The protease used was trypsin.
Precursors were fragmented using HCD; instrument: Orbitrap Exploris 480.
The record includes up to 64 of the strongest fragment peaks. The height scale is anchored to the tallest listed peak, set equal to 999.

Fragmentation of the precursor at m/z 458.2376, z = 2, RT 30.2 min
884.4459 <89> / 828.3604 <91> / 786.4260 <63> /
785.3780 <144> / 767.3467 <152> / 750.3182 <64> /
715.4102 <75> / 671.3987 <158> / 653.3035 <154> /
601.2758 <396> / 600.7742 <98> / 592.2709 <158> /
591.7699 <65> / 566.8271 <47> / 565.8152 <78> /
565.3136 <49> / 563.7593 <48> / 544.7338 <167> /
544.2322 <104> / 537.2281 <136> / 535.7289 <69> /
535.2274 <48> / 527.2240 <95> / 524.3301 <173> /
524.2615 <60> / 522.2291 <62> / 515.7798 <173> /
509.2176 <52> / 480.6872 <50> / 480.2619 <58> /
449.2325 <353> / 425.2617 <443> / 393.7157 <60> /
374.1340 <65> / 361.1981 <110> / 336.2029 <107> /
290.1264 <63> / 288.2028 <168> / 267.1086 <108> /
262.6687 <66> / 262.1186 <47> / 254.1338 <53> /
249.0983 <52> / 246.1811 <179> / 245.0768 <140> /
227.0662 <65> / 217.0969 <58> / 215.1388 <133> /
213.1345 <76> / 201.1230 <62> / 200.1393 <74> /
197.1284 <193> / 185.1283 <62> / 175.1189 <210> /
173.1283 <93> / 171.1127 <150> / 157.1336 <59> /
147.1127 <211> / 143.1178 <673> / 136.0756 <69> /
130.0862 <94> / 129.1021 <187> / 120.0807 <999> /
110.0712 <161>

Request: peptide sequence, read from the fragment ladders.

Since the precursor at m/z 458.2376 has charge 2+, its neutral mass is 914.461 Da.

The y series is read from the C-terminus and starts from water plus a proton (19.018):
y1 175.1189: +156.1011 = R
y2 288.2028: +113.0839 = L/I
y3 425.2617: +137.0589 = H
y4 524.3301: +99.0684 = V
y5 671.3987: +147.0686 = F
y6 786.4260: +115.0273 = D
From: last y ion; to: whole peptide (MH+); difference: 129.04 = E

Match = EDFVHLR, mass (calc.) = 914.461 Da. Telling L from I takes more than these masses.

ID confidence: 99%
Annotated peaks: y1 = 175.1189, y2 = 288.2028, y3 = 425.2617, y4 = 524.3301, y4^2 = 262.6687, y5 = 671.3987, y5^2 = 336.2029, y6 = 786.4260, y6^2 = 393.7157, b2 = 245.0768, b2-H2O = 227.0662, b3-H2O = 374.1340, p-H2O^2 = 449.2325, H immonium = 110.0712, F immonium = 120.0807